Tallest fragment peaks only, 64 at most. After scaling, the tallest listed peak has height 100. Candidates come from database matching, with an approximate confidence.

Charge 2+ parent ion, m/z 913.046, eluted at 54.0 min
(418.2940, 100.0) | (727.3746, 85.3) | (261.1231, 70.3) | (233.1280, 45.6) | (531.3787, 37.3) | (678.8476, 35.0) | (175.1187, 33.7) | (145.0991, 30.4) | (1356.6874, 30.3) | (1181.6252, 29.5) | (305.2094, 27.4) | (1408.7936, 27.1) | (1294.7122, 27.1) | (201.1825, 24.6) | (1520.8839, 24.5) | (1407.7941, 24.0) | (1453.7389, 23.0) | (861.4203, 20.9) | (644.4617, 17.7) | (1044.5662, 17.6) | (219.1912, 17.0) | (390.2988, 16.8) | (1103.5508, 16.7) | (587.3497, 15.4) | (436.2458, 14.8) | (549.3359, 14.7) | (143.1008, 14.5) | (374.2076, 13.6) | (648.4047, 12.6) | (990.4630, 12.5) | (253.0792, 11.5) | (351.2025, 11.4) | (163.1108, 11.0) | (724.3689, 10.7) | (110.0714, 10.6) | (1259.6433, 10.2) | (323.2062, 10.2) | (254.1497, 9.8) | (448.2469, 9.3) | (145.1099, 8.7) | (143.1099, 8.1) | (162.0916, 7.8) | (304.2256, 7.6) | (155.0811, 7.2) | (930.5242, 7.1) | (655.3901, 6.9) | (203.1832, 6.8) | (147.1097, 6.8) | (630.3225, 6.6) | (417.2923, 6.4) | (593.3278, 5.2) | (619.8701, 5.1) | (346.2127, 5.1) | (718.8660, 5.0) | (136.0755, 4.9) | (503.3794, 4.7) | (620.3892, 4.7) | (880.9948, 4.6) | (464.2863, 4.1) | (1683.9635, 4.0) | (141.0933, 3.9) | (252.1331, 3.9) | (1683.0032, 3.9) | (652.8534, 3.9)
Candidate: (itraq8)-IILHNTIEAVLER
Chance of being right: 0.99
Lower-ranked matches: -
Modifications: an iTRAQ 8-plex tag on the N-terminus | Theoretical neutral mass: 1824.0776 Da | Share of listed intensity explained: 37% | Protein's organism: Penaeus vannamei | Order taken from the database: T6-E8, V10-E12
Annotated peaks: 110.0714 -> H immonium; 175.1187 -> y(1); 305.2094 -> whole tag; 390.2988 -> a(1); 418.2940 -> b(1); 503.3794 -> a(2); 531.3787 -> b(2); 587.3497 -> y(5); 619.8701 -> b(8)^2+; 644.4617 -> b(3); 655.3901 -> b(9)^2+; 930.5242 -> y(8); 1044.5662 -> y(9); 1181.6252 -> y(10); 1294.7122 -> y(11); 1407.7941 -> y(12); 1408.7936 -> y(12) iso1

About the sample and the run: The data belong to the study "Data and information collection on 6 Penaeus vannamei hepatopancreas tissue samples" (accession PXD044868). The analysed material came from Penaeus vannamei. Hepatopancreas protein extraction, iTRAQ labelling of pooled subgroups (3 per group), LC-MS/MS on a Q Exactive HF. The digestion used trypsin. The measurements were made on Q Exactive HF.